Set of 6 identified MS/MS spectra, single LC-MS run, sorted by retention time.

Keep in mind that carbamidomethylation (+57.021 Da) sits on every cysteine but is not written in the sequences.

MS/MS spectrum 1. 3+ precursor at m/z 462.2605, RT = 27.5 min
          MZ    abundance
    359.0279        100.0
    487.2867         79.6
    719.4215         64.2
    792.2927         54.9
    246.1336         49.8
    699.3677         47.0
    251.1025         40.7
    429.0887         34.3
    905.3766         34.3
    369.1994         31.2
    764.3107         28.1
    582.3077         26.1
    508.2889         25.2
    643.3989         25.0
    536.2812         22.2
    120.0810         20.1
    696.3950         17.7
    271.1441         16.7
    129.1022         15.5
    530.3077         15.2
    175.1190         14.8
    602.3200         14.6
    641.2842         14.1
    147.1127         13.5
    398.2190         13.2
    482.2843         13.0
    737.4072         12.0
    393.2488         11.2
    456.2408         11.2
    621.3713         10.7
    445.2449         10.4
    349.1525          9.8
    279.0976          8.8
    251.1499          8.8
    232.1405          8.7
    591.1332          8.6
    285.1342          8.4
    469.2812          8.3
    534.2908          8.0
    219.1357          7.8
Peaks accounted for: 129.10: y_1-18 | 147.11: y_1 | 398.22: y_8-17(2+) | 456.24: b_5-18 | 469.28: y_5-18 | 487.29: y_5 | 602.32: y_6 | 699.37: y_7
Suggested sequence: LTTSAVLPDPATAK (confidence 90%)
Backbone bonds with an ion: 4 of 13 | Order not shown by the fragments: L1-L7, P10-A13

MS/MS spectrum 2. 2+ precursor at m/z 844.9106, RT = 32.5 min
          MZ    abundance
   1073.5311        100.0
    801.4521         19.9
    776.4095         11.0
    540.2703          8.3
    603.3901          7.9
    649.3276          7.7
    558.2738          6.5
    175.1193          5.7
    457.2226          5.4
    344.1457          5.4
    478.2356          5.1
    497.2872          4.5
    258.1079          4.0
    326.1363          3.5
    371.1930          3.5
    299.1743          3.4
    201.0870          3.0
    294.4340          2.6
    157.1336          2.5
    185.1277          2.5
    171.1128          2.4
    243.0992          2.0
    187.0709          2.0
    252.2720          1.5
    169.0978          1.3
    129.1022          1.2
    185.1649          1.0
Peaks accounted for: 129.10: y_1-18 | 157.13: a_2 | 169.10: int. PA | 171.11: int. LG | 185.13: b_2 | 187.07: int. GE | 201.09: int. EA | 258.11: int. GEA | 299.17: int. GLQ | 371.19: b_4 | 478.24: y_4 | 776.41: y_7 | 1073.53: y_10
Suggested sequence: ALGEASSPAEGLQAMEK (confidence 90%)
Backbone bonds with an ion: 5 of 16 | Order not shown by the fragments: A1-L2, G3-E4, A5-S7, P8-E10, G11-Q13, A14-K17

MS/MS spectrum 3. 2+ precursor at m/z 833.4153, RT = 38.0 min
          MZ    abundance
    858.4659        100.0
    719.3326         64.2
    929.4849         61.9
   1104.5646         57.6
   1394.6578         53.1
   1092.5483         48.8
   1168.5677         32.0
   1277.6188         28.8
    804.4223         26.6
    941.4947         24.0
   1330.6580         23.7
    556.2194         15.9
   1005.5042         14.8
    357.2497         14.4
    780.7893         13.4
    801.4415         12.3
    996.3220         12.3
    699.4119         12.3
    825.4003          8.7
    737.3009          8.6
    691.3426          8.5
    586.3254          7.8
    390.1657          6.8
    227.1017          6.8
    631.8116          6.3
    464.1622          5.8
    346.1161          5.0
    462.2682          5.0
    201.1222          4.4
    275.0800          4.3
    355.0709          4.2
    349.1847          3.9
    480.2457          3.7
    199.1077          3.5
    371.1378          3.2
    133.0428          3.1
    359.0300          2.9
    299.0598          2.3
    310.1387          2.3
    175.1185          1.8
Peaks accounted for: 175.12: y_1 | 349.18: y_3 | 390.17: int. PEY | 462.27: y_4 | 480.25: b_5-18 | 801.44: y_7 | 858.47: y_8 | 1005.50: y_9 | 1104.56: y_10-64 | 1168.57: y_10 | 1330.66: y_12-64 | 1394.66: y_12
Suggested sequence: IGTPEYM[Oxidation]GPELISSR (confidence 99%)
Backbone bonds with an ion: 8 of 14 | Order not shown by the fragments: I1-T3, P4-E5, P9-L11

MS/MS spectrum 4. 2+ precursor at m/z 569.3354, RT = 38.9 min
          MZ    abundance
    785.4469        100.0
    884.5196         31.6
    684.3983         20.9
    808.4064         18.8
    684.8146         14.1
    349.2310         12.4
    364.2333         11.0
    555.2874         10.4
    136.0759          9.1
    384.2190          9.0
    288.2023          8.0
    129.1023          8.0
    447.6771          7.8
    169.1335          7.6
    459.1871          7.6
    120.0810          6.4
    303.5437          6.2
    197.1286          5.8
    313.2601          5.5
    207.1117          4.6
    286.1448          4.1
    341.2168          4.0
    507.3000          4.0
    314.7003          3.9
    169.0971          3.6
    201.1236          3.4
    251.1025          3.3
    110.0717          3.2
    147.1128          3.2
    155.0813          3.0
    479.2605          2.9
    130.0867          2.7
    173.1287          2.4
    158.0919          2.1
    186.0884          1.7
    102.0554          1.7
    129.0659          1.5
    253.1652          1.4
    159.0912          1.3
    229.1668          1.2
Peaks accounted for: 102.06: immonium E | 129.10: a_2 | 155.08: int. GP | 158.09: y_1-17 | 169.13: int. VP-28 | 173.13: int. VT-28 | 197.13: int. VP | 201.12: int. VT | 288.20: y_2 | 384.22: y_7-18(2+) | 684.40: y_6 | 785.45: y_7 | 884.52: y_8
Suggested sequence: GVPVTGPLELR (confidence 90%)
Backbone bonds with an ion: 4 of 10 | Order not shown by the fragments: G1-P3, G6-E9, L10-R11

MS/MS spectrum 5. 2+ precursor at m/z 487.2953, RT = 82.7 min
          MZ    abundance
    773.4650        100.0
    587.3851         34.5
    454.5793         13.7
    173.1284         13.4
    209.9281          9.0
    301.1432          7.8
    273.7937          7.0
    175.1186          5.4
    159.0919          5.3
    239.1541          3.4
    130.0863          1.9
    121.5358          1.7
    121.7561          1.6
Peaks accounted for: 159.09: immonium W | 173.13: a_2 | 175.12: y_1 | 587.39: y_5 | 773.47: y_6
Suggested sequence: SIWSVLLR (confidence 90%)
Backbone bonds with an ion: 3 of 7 | Order not shown by the fragments: S1-I2, S4-L7

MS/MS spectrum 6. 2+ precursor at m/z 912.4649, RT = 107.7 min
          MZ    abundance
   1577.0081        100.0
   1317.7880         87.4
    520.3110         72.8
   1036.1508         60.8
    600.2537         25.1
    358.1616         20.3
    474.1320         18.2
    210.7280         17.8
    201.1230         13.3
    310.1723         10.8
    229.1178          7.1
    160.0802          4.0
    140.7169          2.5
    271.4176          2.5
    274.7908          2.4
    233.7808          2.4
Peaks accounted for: 201.12: a_2 | 229.12: b_2 | 310.17: y_2 | 358.16: b_3 | 520.31: y_4
Suggested sequence: DLEALYDNIAWPLYK (confidence 90%)
Backbone bonds with an ion: 4 of 14 | Order not shown by the fragments: D1-L2, A4-W11, P12-L13, Y14-K15

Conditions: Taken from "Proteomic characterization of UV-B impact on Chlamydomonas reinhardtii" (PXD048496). Organism: Chlamydomonas reinhardtii. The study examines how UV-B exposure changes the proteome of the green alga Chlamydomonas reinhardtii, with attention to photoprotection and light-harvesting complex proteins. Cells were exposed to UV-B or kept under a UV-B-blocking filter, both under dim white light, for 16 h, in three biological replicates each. Sample conditions: material: cells, membrane-enriched pellet; treatment: UV-B; time: 16 h; medium: High Salt Medium. Digestion: trypsin. Acquired on Q Exactive HF.